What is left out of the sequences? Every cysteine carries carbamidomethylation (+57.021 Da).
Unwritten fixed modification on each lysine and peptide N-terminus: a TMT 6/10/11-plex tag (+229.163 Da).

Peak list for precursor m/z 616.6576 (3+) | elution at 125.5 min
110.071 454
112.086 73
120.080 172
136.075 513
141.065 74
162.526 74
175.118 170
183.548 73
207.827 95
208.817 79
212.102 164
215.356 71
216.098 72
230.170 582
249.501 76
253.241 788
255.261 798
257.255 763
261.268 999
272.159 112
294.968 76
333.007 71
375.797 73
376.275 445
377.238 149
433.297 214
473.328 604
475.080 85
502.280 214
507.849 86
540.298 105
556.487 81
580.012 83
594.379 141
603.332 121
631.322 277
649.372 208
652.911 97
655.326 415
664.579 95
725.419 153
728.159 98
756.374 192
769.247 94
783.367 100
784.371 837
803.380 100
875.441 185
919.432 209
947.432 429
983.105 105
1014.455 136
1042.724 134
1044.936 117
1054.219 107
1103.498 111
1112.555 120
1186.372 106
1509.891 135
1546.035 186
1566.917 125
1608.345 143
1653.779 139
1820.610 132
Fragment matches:
120.080 Imm-F
136.075 Imm-Y
230.170 intact tag
376.275 y1
377.238 b1
473.328 y2
540.298 b2
655.326 b3
756.374 a4
784.371 b4
947.432 b5
Call: FYDEYVNNTPK - secure
Mods: only the fixed ones
Chemical formula: C80[13C]8H128N16[15N]2O25
Monoisotopic mass: 1846.9507 Da
Precursor error: +0.1 ppm
Explained intensity: 32%
Backbone bonds with an ion: 7 of 10
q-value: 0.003
Species: Mytilus galloprovincialis
Precursor neutral mass: 1846.951 Da

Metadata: The sample was taken from Mytilus galloprovincialis. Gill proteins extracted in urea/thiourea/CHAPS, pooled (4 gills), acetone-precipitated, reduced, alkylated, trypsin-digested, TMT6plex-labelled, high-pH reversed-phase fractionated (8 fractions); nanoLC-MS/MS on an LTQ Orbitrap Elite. Experimental condition: run type: fraction series; material: gills; mixed conditions: control, solvent control (acetone) and TDCPP 10 µg/L at 7 and 28 days; extract: high pH reversed-phase peptide fraction; fraction: fraction 4. The proteins were cleaved with trypsin. Spectra were acquired on LTQ Orbitrap Elite.